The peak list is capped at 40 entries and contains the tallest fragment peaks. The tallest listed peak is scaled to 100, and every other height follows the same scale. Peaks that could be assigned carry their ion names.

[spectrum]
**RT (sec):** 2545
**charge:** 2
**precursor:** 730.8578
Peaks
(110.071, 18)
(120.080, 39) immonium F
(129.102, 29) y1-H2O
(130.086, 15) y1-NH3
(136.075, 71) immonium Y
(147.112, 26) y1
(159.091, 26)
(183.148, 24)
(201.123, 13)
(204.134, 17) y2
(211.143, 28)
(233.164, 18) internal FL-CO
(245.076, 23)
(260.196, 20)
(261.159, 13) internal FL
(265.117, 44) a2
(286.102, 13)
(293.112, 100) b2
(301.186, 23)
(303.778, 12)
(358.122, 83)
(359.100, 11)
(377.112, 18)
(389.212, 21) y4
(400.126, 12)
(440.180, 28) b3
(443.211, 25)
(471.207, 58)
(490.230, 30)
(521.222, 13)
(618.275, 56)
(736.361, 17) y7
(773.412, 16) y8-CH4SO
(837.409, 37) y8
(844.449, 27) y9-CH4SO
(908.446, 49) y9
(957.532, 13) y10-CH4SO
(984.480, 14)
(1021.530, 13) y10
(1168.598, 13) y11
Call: YEFLATTM[Oxidation]VGQGK
Est. probability: 99%
Calculated monoisotopic mass: 1459.7017 Da
Error: -0.5 ppm
Matched intensity: 54%
Bond coverage: 8 of 12
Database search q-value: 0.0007
Source protein: Multifunctional fusion protein (LOC116293545, A0A6P8HW32)
Observed mass: 1459.701 Da

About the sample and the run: Sample: Actinia fragacea. Experimental condition: extract: SDT buffer protein extract, trypsin digest. Protein cleavage by trypsin. The peptide ions were fragmented by HCD; the mass spectrometer was Q Exactive HF.